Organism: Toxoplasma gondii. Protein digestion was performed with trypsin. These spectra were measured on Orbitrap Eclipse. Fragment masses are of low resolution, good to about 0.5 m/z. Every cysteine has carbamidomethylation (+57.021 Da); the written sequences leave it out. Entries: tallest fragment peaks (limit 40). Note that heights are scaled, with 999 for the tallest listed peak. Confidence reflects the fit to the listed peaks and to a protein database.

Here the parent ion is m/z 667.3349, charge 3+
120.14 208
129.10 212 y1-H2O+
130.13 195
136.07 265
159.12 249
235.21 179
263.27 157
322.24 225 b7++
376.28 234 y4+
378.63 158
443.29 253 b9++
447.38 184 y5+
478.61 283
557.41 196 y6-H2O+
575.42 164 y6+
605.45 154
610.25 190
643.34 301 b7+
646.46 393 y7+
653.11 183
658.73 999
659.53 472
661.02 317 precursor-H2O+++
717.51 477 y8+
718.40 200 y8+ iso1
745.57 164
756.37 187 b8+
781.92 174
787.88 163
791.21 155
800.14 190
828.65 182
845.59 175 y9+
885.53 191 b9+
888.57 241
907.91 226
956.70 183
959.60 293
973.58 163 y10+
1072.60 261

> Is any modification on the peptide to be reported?
Yes, modified as follows: oxidation on M7.

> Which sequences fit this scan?
NPAAAAM(ox)LEAAQQAAQAAASK
Certainty: 0.98

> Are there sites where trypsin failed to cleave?
No missed sites.

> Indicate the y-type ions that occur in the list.
y4, y5, y6, y7, y8, y9 and y10.

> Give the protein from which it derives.
C3H1-type domain-containing protein (TGME49_247450, A0A125YQ84), residues 2116 to 2136.